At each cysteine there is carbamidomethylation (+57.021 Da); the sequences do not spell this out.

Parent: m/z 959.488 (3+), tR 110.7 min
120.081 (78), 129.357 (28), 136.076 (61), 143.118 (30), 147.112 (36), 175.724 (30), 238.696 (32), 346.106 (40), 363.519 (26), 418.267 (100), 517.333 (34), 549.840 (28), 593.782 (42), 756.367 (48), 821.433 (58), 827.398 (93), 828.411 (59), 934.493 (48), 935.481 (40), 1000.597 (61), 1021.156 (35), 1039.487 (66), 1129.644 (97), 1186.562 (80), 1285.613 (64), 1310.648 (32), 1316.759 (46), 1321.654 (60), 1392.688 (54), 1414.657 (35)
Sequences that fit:
1) YAAIHAEAPDFVEM[Oxidation]SVEQEILVTGIK (90%)
PTMs: oxidation on M14
Formula: C129H202N30O42S
Theoretical neutral mass: 2875.4314 Da
Bonds covered: 12 of 25
Observed mass: 2875.442 Da
Termini: one end was not made by the enzyme
Assigned peaks:
120.081 78 imm. F
129.357 28 n/a
136.076 61 imm. Y
143.118 30 n/a
147.112 36 y(1)
175.724 30 n/a
238.696 32 n/a
346.106 40 n/a
363.519 26 n/a
418.267 100 y(4)
517.333 34 y(5)
549.840 28 n/a
593.782 42 b(11) 2+
756.367 48 b(7)
821.433 58 n/a
827.398 93 b(8)
828.411 59 n/a
934.493 48 n/a
935.481 40 n/a
1000.597 61 y(9)
1021.156 35 n/a
1039.487 66 b(10)
1129.644 97 y(10)
1186.562 80 b(11)
1285.613 64 b(12)
1310.648 32 n/a
1316.759 46 n/a
1321.654 60 y(24) 2+
1392.688 54 n/a
1414.657 35 b(13)

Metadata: The digestion used trypsin. The data come from Q Exactive HF.